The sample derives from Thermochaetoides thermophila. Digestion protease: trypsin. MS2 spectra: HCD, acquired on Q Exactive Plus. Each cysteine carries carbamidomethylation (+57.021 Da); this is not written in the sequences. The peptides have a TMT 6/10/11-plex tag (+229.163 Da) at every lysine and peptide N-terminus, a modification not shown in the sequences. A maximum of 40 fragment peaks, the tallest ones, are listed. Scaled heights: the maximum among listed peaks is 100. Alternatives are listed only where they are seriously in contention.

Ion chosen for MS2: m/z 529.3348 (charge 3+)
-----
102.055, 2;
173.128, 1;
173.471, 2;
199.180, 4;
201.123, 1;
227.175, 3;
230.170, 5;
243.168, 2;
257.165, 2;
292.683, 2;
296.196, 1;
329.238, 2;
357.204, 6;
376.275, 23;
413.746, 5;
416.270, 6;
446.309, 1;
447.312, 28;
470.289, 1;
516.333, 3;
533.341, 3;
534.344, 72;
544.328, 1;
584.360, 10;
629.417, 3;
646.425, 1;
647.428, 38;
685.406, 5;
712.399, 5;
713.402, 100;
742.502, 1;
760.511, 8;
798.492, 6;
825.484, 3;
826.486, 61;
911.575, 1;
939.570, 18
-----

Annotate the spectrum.
102.055 (Imm-E); 173.128 (internal-LS-CO); 199.180 (internal-IL-CO); 201.123 (internal-LS); 227.175 (internal-IL); 230.170 (intact tag); 329.238 (b1); 376.275 (y1); 416.270 (b2); 447.312 (y2); 516.333 (y3-H2O); 534.344 (y3); 584.360 (b4); 629.417 (y4-H2O); 647.428 (y4); 685.406 (a5); 713.402 (b5); 742.502 (y5-H2O); 760.511 (y5); 798.492 (a6); 826.486 (b6); 911.575 (a7); 939.570 (b7)

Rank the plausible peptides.
VSPAEILLSAK, probability 99%

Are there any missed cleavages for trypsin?
Zero missed sites.